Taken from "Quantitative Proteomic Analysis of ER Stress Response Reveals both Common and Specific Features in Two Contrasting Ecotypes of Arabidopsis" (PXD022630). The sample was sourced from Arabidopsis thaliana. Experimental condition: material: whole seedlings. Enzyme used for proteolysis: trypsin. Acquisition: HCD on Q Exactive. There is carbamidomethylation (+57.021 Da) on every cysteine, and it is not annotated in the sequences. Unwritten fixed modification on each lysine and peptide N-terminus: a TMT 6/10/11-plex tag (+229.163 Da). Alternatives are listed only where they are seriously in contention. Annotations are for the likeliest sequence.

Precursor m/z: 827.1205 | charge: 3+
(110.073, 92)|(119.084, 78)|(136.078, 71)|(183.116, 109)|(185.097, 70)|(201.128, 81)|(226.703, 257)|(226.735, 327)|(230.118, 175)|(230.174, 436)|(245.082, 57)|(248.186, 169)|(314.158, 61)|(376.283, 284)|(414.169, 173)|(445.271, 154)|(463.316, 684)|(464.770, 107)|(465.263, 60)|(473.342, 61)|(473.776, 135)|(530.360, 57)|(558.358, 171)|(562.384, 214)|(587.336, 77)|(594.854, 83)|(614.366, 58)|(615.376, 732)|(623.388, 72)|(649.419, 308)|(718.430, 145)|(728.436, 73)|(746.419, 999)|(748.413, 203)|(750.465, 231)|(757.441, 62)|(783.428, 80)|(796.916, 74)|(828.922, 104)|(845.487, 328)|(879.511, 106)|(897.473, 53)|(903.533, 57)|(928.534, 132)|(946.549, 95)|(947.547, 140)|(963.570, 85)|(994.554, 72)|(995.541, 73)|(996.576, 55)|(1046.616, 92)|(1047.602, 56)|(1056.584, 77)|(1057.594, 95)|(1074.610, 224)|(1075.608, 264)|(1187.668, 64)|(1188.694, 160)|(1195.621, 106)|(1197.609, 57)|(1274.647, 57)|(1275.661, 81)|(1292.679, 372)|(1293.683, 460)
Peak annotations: 376.28 -> y1 +K, 463.32 -> y2 +S, 562.38 -> y3 +V, 649.42 -> y4 +S, 750.47 -> y5 +T, 879.51 -> y6 +E, 994.55 -> y7 +D, 1195.62 -> y9 +SN, 1292.68 -> y10 +P, 445.27 -> b3 +GSA, 558.36 -> b4 +L, 615.38 -> b5 +G, 746.42 -> b6 +M, 845.49 -> b7 +V, 946.55 -> b8 +T, 1074.61 -> b9 +Q, 1187.67 -> b10 +L, 1274.65 -> y10-H2O, 1275.66 -> y10-NH3, 928.53 -> b8-H2O, 1056.58 -> b9-H2O, 1057.59 -> b9-NH3, 530.36 -> a4, 718.43 -> a6, 1046.62 -> a9, 183.12 -> internal VT-H2O, 185.10 -> internal PS, 201.13 -> internal VT, 230.12 -> internal TQ, 245.08 -> internal DE, 414.17 -> internal PSND, 230.17 -> tag ion, 995.54 -> y7 iso1, 1047.60 -> a9 iso1, 1075.61 -> b9 iso1, 1293.68 -> y10 iso1
Candidate: GSALGMVTQLPSNDETSVSK
Confidence: confident, 99%
Chemical formula: C99[13C]8H181N25[15N]2O37S
Precursor error: +14.3 ppm
Bond coverage: 16 of 19
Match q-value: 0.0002
Neutral mass: 2478.340 Da